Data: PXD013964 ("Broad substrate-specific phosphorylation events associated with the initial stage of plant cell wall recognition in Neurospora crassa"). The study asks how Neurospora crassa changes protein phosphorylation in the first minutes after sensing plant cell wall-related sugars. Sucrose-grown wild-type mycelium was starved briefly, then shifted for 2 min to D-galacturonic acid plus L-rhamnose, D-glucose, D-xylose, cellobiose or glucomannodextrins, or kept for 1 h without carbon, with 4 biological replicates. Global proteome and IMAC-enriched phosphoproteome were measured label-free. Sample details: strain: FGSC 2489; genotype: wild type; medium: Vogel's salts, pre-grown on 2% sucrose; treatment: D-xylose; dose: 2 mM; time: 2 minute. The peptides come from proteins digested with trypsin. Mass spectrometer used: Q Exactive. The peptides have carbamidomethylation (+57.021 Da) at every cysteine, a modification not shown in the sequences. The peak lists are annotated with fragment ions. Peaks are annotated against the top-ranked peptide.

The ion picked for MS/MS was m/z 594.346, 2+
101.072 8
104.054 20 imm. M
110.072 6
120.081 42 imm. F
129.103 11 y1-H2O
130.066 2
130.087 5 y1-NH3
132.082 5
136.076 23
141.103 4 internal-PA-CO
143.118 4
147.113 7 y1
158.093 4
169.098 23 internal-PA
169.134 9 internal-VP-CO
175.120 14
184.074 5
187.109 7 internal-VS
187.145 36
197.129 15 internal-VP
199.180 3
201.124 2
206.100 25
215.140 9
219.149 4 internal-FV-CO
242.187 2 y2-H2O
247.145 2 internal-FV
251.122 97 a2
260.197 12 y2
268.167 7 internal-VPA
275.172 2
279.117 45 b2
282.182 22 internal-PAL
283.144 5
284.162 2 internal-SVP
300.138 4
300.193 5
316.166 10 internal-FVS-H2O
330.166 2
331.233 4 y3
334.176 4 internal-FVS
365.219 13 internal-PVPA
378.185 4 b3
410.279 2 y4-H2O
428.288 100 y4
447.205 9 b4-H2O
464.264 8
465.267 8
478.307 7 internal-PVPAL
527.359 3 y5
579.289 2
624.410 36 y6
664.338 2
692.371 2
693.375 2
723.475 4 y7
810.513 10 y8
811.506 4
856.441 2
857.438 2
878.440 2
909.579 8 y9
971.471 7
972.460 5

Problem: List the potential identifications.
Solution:
  MFVSVPVPALK - near certain

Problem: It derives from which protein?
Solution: Prefoldin subunit 1 (NCU02970, Q1K950), residues 66 to 76.

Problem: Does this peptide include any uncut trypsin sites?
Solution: Count: 0.

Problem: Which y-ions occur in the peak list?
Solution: y1, y2, y3, y4, y5, y6, y7, y8 and y9.